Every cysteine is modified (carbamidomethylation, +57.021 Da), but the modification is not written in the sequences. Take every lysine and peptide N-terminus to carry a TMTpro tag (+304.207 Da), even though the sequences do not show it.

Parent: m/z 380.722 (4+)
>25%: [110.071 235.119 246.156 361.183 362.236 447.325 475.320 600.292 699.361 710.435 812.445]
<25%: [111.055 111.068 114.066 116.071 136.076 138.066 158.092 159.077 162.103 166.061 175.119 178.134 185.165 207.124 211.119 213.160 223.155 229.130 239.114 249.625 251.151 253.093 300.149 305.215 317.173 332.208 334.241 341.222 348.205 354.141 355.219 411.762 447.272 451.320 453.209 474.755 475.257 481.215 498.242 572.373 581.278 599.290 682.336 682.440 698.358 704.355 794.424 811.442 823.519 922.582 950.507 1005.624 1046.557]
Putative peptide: GIPHLVTHDAR (near certain)
Modifications: only the fixed ones; Residues the ladder does not order: none
Annotated peaks: y_1 175.12; y_2 246.16; y_3 361.18; y_4 498.24; y_4++ 249.63; y_5 599.29; y_5++ 300.15; y_6 698.36; y_7 811.44; y_8++ 474.76; b_1 362.24; b_2 475.32; b_3 572.37; b_4++ 355.22; b_5++ 411.76; y_1-NH3 158.09; y_2-NH3 229.13; y_4-NH3 481.22; y_5-H2O 581.28; a_1 334.24; a_2 447.33; int(LV-CO) 185.17; int(PH-CO) 207.12; int(TH-CO) 211.12; int(LV) 213.16; int(HL-CO) 223.16; int(PH) 235.12; int(TH) 239.11; int(HL) 251.15; int(HD) 253.09; int(IPH) 348.21; int(THD) 354.14; int(PHLV) 447.27; int(VTHD) 453.21; imm H 110.07; cleaved tag 305.22

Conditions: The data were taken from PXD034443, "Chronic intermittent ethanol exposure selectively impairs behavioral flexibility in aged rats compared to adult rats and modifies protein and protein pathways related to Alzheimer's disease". The sample was taken from Rattus norvegicus. Experimental condition: material: hippocampus; time: young adult (8 weeks old at start); tmt mix: ethanol gavage and water gavage rats; fraction: 5. The sample was digested using trypsin. Run on Q Exactive HF.